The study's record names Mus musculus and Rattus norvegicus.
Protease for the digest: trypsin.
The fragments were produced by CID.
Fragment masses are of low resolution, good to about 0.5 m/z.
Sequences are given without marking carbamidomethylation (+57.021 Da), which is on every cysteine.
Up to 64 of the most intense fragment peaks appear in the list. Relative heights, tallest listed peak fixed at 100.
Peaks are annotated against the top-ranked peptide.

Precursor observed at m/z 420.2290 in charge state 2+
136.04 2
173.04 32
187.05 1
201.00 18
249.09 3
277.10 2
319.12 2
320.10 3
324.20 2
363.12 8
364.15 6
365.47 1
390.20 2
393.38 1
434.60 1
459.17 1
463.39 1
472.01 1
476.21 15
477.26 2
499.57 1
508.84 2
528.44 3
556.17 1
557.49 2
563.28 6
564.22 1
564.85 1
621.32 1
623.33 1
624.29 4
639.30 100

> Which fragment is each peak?
363.12 -> y3 +SEK, 476.21 -> y4 +L, 639.30 -> y5 +Y, 320.10 -> y5²⁺, 201.00 -> b2 +SL, 364.15 -> b3 +Y, 173.04 -> a2, 136.04 -> immonium Y

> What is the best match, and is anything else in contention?
SLYLSEK
Match confidence: almost certain
Could also be: none in contention

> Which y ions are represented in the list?
y3, y4 and y5.